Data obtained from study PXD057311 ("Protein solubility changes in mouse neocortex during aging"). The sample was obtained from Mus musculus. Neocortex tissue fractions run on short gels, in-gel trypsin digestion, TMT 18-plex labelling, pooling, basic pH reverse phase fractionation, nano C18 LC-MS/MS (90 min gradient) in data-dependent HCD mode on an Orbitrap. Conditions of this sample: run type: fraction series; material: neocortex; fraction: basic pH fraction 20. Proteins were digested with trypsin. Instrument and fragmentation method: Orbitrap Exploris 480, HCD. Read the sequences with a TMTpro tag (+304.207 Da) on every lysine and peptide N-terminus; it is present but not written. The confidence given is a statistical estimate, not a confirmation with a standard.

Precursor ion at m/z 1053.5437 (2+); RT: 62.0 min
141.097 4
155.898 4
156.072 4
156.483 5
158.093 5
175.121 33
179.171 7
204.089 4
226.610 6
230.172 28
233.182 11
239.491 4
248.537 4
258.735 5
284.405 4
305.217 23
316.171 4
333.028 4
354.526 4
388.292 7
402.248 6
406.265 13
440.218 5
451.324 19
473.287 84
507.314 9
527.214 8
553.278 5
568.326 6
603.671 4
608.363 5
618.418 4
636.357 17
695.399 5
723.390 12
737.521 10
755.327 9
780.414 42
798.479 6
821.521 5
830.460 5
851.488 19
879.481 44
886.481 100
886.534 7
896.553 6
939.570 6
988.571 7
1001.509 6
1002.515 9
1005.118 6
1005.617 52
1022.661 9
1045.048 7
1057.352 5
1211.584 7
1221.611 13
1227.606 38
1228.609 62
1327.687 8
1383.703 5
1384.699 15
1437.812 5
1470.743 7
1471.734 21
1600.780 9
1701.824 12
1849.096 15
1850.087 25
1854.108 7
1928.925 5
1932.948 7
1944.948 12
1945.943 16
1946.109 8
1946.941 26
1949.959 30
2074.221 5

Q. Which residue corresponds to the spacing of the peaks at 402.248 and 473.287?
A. They sit 71.039 apart, and that matches alanine (A) (residue mass 71.037).

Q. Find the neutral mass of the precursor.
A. A neutral mass of 2105.073 Da follows from (m/z − 1.00728) × 2.

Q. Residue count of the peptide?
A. Peptide length = 17 residues.

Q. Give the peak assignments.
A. 175.121: y1, 402.248: y3, 473.287: y4, 886.481: y8, 1001.509: y9, 1227.606: y11, 1383.703: y13, 1470.743: y14, 406.265: b1, 507.314: b2, 636.357: b3, 723.390: b4, 780.414: b5, 879.481: b6, 158.093: y1-NH3, 608.363: a3, 695.399: a4, 851.488: a6, 527.214: int(PEDGQ), 305.217: cleaved tag

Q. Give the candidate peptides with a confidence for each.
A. TTESGVPEDGQLDAQVR
Match confidence: 0.99

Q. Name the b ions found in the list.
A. b1, b2, b3, b4, b5 and b6.

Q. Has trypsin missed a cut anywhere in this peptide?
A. None.

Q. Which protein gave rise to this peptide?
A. Dedicator of cytokinesis protein 6 (Dock6, Q8VDR9), residues 94 to 110.

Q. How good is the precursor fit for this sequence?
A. Since the calculated m/z is 1053.5353, the error works out to +7.9 ppm.